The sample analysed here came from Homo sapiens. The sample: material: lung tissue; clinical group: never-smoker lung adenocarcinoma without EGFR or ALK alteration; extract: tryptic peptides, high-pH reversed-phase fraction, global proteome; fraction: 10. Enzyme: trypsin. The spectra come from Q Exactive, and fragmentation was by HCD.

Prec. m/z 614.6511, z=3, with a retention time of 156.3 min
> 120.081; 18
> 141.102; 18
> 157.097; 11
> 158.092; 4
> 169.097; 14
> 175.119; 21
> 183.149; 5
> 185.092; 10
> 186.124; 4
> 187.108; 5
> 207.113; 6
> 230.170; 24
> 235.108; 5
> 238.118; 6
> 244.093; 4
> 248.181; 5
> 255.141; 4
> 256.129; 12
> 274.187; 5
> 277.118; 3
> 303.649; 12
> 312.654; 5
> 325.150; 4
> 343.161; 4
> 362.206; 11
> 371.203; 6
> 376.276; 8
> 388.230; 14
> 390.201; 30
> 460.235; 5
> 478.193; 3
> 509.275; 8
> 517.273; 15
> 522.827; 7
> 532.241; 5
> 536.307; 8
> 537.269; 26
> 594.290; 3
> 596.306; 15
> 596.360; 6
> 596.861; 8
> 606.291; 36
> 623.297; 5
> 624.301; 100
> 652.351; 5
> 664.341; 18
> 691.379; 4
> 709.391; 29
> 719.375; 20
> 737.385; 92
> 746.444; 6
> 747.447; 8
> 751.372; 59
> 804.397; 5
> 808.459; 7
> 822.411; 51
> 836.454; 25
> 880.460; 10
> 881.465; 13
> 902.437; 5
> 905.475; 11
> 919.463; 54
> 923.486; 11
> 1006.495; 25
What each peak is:
120.081,imm. F
141.102,internal-PA-CO
157.097,internal-SP-CO
158.092,y1-NH3
169.097,internal-PA
175.119,y1
185.092,internal-SP
187.108,internal-VS
207.113,internal-FS-CO
230.170,cleaved tag
235.108,internal-FS
238.118,internal-SPA-H2O
244.093,internal-EN
256.129,internal-SPA
274.187,y2
277.118,internal-FE
325.150,internal-ENV-H2O
343.161,internal-ENV
362.206,a1
371.203,y3-NH3
388.230,y3
390.201,b1
460.235,y8²⁺
478.193,internal-SFEN
509.275,a2
517.273,y4
532.241,internal-PASFE
537.269,b2
596.306,a3
606.291,b3-H2O
624.301,b3
664.341,y5
709.391,a4
719.375,b4-H2O
737.385,b4
751.372,y6
804.397,y7-H2O
808.459,a5
822.411,y7
836.454,b5
902.437,y8-NH3
905.475,b6-H2O
919.463,y8
923.486,b6
1006.495,y9
Peptide: [+229.1629]-C[+57.0215]FSLVSPASFENVR
Est. probability: 99%
Precursor mass error: -1.6 ppm
Explained intensity: 87%
Bonds covered: 13 of 13
Observed mass: 1840.931 Da
Termini: one end was not made by the enzyme